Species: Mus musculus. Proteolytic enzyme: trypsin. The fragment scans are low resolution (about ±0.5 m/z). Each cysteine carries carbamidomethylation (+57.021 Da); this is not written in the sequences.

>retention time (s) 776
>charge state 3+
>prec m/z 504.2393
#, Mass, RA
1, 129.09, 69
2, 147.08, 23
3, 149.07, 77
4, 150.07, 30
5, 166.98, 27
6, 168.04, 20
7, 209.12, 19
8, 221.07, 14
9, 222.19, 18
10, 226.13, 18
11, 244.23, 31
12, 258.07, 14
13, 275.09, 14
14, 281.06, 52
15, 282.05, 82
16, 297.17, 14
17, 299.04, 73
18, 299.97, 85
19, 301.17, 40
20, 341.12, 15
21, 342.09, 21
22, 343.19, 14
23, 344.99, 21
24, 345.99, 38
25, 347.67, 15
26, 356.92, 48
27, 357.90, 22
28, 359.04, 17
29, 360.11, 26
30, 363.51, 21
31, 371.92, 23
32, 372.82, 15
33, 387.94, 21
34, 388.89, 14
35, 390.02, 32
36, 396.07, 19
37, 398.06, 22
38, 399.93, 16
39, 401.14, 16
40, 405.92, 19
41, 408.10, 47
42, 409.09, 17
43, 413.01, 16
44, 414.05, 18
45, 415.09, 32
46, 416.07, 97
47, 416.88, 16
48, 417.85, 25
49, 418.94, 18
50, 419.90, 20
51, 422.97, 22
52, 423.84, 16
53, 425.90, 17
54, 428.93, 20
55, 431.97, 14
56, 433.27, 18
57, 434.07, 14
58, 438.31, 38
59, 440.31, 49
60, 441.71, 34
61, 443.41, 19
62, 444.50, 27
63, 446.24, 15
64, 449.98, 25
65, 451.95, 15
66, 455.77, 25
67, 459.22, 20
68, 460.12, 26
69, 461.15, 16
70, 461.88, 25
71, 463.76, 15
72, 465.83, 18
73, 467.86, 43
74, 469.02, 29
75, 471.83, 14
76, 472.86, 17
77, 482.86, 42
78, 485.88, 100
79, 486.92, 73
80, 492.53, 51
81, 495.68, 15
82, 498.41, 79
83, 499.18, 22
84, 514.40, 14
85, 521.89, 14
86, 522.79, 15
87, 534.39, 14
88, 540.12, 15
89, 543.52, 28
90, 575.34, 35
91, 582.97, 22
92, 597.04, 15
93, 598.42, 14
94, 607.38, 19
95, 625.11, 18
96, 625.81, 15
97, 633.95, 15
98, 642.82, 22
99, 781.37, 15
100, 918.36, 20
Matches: {"EPAKEEDHHHGPK": "firm"}
Modified residues: none
Calculated mass: 1509.6961 Da
Intensity explained: 15%
Residues whose order the peaks leave open: E1-P2, E5-D7, H10-G11
What each peak is: 129.09 (y1-H2O), 147.08 (y1), 209.12 (b2-H2O), 244.23 (y2), 356.92 (y6++), 438.31 (y4), 498.41 (prec-H2O+++), 543.52 (y9++), 575.34 (y5), 607.38 (y10++), 642.82 (y11++)